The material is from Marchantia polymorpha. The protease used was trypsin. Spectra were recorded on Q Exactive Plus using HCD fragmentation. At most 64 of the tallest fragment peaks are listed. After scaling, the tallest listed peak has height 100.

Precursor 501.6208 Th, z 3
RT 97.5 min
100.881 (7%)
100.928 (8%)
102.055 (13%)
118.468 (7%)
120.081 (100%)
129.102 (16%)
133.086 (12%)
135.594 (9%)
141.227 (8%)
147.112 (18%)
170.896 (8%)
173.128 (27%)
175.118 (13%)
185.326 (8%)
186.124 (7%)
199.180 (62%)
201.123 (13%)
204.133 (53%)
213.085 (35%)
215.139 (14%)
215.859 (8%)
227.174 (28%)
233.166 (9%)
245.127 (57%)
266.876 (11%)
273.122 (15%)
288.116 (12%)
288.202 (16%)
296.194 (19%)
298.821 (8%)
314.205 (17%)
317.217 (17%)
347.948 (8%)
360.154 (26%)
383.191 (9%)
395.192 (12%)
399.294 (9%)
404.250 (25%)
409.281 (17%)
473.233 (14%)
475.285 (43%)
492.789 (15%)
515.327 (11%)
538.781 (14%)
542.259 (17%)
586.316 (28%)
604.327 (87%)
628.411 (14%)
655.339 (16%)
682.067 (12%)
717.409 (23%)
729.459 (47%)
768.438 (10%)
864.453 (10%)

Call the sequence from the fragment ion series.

The precursor is at m/z 501.6208, its charge is 3+, and its neutral mass is 1501.841 Da.

y series, reading in from the C-terminus, initial value water plus a proton (19.018):
y1 147.112: +128.094 = K
y2 204.133: +57.021 = G
y3 317.217: +113.084 = L/I
y4 404.250: +87.033 = S
y5 475.285: +71.035 = A
y6 604.327: +129.042 = E
y7 717.409: +113.082 = L/I
MH+ minus the last y ion: 785.44 = an unread stretch

In the b series, reading runs from the N-terminus and begins at a proton (1.007):
b2 227.174: +226.167 = a mass that would fit L/I + L/I
b3 314.205: +87.031 = S

Across the two ladders, b 314.205 to the complement of y 717.409: 472.24 = an unread stretch

These steps get as far as (226.167 Da)S(472.24 Da)LEASLGK, leaving the gaps open. L = Leu or Ile.

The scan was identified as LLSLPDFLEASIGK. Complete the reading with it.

LL weighs 226.168, for the gap of 226.167.
LPDF weighs 472.232, for the gap of 472.24.
The peptide's calculated mass is 1501.839 Da.

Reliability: near certain, 99%
Peak identities: 102.055 Imm-E | 120.081 Imm-F | 129.102 y1-H2O | 147.112 y1 | 173.128 int. LS-CO | 186.124 y2-H2O | 199.180 a2 | 201.123 int. LS | 204.133 y2 | 213.085 int. PD | 227.174 b2 | 288.116 int. EAS | 296.194 b3-H2O | 314.205 b3 | 317.217 y3 | 360.154 int. PDF | 404.250 y4 | 409.281 b4-H2O | 475.285 y5 | 538.781 y10 2+ | 586.316 y6-H2O | 604.327 y6 | 717.409 y7